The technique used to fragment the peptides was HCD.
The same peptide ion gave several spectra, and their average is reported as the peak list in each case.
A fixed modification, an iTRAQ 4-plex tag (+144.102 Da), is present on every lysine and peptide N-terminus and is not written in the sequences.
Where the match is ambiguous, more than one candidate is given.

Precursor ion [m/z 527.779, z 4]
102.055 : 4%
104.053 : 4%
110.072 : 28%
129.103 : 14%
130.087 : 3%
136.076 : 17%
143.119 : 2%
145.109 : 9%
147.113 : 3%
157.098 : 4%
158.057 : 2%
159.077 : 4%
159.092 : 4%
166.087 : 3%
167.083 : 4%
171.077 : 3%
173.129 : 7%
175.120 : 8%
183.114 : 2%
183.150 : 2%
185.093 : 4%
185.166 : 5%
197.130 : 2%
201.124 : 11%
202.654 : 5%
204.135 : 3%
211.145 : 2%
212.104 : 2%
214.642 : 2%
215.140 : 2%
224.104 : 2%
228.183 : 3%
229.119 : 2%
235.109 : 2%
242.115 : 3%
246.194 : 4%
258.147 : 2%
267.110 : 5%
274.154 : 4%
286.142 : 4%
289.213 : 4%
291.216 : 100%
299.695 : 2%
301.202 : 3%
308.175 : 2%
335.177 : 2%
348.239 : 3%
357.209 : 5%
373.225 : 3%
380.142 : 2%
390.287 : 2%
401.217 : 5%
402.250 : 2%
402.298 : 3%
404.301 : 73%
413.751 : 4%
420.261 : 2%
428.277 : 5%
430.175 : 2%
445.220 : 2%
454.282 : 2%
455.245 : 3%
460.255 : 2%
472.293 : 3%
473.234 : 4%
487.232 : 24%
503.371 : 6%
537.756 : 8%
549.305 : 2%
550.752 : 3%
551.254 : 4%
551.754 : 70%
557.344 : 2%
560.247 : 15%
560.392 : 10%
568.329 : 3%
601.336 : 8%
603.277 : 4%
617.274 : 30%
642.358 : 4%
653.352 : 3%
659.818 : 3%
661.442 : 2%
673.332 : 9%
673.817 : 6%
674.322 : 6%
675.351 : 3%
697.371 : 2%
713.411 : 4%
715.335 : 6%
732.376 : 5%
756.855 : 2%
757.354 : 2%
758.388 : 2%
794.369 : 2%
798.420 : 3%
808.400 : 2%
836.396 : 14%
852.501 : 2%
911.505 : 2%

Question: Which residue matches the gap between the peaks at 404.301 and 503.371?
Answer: Measured gap 99.070 versus residue mass 99.068: a match to valine (V).

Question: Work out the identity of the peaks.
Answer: {"y1 +K": 291.216, "y2 +I": 404.301, "y2^2": 202.654, "y3 +V": 503.371, "y4 +G": 560.392, "y5 +T": 661.442, "y9^2": 568.329, "b1 +E": 274.154, "b3 +GN": 445.220, "b4 +D": 560.247, "b5 +L": 673.332, "b6 +Y": 836.396, "b7^2 +H": 487.232, "b8^2 +E": 551.754, "b9^2 +M": 617.274, "b10^2 +I": 673.817, "b11-H2O^2": 715.335, "b13-H2O^2": 794.369, "a6": 808.400, "int(GV-CO)": 129.103, "int(GV)": 157.098, "int(TG)": 159.077, "int(IT-H2O)": 197.130, "int(DL-CO)": 201.124, "int(IT)": 215.140, "int(DL)": 229.119, "int(TGV)": 258.147, "int(HE)": 267.110, "int(YHE)": 430.175, "imm E": 102.055, "imm M": 104.053, "imm H": 110.072, "imm Y": 136.076, "whole tag": 145.109, "b10^2 13C": 674.322}

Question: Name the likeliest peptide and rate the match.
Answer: EGNDLYHEMITTGVIK (secure, 99%)

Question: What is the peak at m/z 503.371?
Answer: m/z 503.371 corresponds to y3, i.e. the last 3 residues (VIK), charge 1+.